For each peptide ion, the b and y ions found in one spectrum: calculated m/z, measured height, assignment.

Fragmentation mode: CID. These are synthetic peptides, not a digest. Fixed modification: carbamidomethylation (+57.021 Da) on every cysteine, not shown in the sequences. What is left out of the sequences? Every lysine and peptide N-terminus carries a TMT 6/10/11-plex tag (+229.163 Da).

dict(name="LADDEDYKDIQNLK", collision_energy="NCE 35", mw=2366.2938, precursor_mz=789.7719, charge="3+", ions={
    343.254: (11, "b1"),
    376.276: (17, "y1"),
    414.291: (7, "b2"),
    489.360: (10, "y2"),
    529.318: (42, "b3"),
    603.403: (15, "y3"),
    644.345: (40, "b4"),
    658.919: (9, "y7^2"),
    704.872: (16, "b8^2"),
    731.461: (24, "y4"),
    740.450: (100, "y8^2"),
    762.385: (72, "b9^2"),
    773.388: (9, "b5"),
    797.964: (11, "y9^2"),
    818.927: (10, "b10^2"),
    844.545: (50, "y5"),
    862.485: (56, "y10^2"),
    882.956: (21, "b11^2"),
    888.415: (75, "b6"),
    919.999: (36, "y11^2"),
    939.978: (23, "b12^2"),
    959.572: (13, "y6"),
    977.512: (14, "y12^2"),
    996.520: (20, "b13^2"),
    1013.031: (34, "y13^2"),
    1051.478: (4, "b7"),
    1479.894: (1, "y8"),
    1523.763: (2, "b9")
})

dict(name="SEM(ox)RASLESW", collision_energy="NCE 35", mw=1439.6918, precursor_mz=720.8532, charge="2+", ions={
    292.129: (11, "y2"),
    446.245: (56, "b2"),
    575.292: (100, "b8^2"),
    618.808: (33, "b9^2"),
    995.461: (33, "y8")
})

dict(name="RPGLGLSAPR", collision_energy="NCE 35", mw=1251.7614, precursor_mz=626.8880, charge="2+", ions={
    272.172: (3, "y2"),
    343.209: (3, "y3"),
    386.271: (28, "b1"),
    455.787: (7, "b7^2"),
    491.306: (7, "b8^2"),
    539.832: (10, "b9^2"),
    540.346: (7, "b3"),
    543.325: (3, "y5"),
    600.346: (3, "y6"),
    710.451: (3, "b5"),
    867.505: (100, "y9"),
    910.567: (3, "b7"),
    981.604: (14, "b8"),
    1078.657: (10, "b9")
})

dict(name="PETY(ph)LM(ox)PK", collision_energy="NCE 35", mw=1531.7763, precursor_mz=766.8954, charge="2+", ions={
    376.276: (32, "y1"),
    456.266: (37, "b2"),
    473.328: (100, "y2"),
    539.266: (7, "y6^2"),
    557.313: (12, "b3"),
    620.364: (17, "y3"),
    733.448: (10, "y4"),
    800.343: (8, "b4"),
    913.427: (28, "b5"),
    976.478: (5, "y5"),
    1060.462: (50, "b6"),
    1077.525: (22, "y6"),
    1157.515: (12, "b7"),
    1206.568: (9, "y7")
})

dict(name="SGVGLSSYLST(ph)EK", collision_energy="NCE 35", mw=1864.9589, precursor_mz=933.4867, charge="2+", ions={
    317.202: (11, "b1"),
    374.224: (9, "b2"),
    376.276: (100, "y1"),
    473.292: (50, "b3"),
    505.318: (79, "y2"),
    525.260: (79, "y6^2"),
    530.314: (18, "b4"),
    612.292: (14, "y8^2"),
    643.398: (26, "b5"),
    668.834: (11, "y9^2"),
    686.332: (35, "y3"),
    697.344: (17, "y10^2"),
    730.430: (38, "b6"),
    746.879: (12, "y11^2"),
    773.364: (15, "y4"),
    775.389: (17, "y12^2"),
    817.462: (30, "b7"),
    886.448: (56, "y5"),
    980.525: (24, "b8"),
    1049.512: (9, "y6"),
    1093.609: (73, "b9"),
    1136.544: (24, "y7"),
    1180.641: (35, "b10"),
    1223.576: (14, "y8"),
    1336.660: (6, "y9"),
    1393.681: (26, "y10"),
    1490.698: (24, "b12"),
    1492.750: (6, "y11"),
    1549.771: (6, "y12")
})

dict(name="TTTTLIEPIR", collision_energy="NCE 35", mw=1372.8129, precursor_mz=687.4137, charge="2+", ions={
    288.203: (2, "y2"),
    331.218: (7, "b1"),
    385.256: (61, "y3"),
    432.266: (6, "b2"),
    471.785: (2, "y8^2"),
    514.298: (8, "y4"),
    533.313: (7, "b3"),
    627.382: (11, "y5"),
    634.361: (15, "b4"),
    740.466: (8, "y6"),
    747.445: (27, "b5"),
    841.514: (9, "y7"),
    860.529: (35, "b6"),
    942.562: (14, "y8"),
    989.572: (100, "b7"),
    1043.609: (26, "y9"),
    1086.624: (4, "b8"),
    1199.708: (14, "b9")
})

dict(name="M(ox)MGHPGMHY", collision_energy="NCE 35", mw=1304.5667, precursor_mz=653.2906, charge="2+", ions={
    319.140: (30, "y2"),
    351.667: (1, "b4^2"),
    377.206: (2, "b1"),
    428.704: (7, "b6^2"),
    450.181: (4, "y3"),
    465.191: (1, "y8^2"),
    494.224: (13, "b7^2"),
    507.202: (5, "y4"),
    508.246: (3, "b2"),
    562.754: (97, "b8^2"),
    565.268: (2, "b3"),
    604.255: (100, "y5"),
    702.326: (89, "b4"),
    741.314: (2, "y6"),
    798.335: (2, "y7"),
    799.379: (2, "b5"),
    856.401: (5, "b6"),
    929.376: (1, "y8"),
    987.441: (33, "b7")
})

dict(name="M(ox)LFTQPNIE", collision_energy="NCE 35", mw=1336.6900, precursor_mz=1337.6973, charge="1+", ions={
    472.240: (3, "y4"),
    490.290: (3, "b2"),
    637.358: (12, "b3"),
    738.406: (10, "b4"),
    848.415: (18, "y7"),
    866.464: (100, "b5"),
    961.499: (3, "y8"),
    963.517: (1, "b6"),
    1077.560: (13, "b7"),
    1190.644: (60, "b8")
})

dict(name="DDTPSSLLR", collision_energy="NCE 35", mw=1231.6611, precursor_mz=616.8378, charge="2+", ions={
    175.119: (3, "y1"),
    288.203: (1, "y2"),
    345.197: (18, "b1"),
    401.287: (2, "y3"),
    460.224: (100, "b2"),
    488.319: (2, "y4"),
    561.272: (18, "b3"),
    575.351: (2, "y5"),
    672.404: (19, "y6"),
    745.357: (5, "b5"),
    773.452: (87, "y7"),
    832.389: (15, "b6"),
    888.479: (18, "y8"),
    945.473: (23, "b7"),
    1058.557: (21, "b8")
})

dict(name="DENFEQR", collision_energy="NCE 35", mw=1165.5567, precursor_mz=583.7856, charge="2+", ions={
    175.119: (6, "y1"),
    303.178: (56, "y2"),
    345.197: (24, "b1"),
    432.220: (3, "y3"),
    474.240: (18, "b2"),
    588.283: (12, "b3"),
    693.331: (18, "y5"),
    735.351: (34, "b4"),
    822.374: (25, "y6"),
    864.394: (100, "b5"),
    992.452: (23, "b6")
})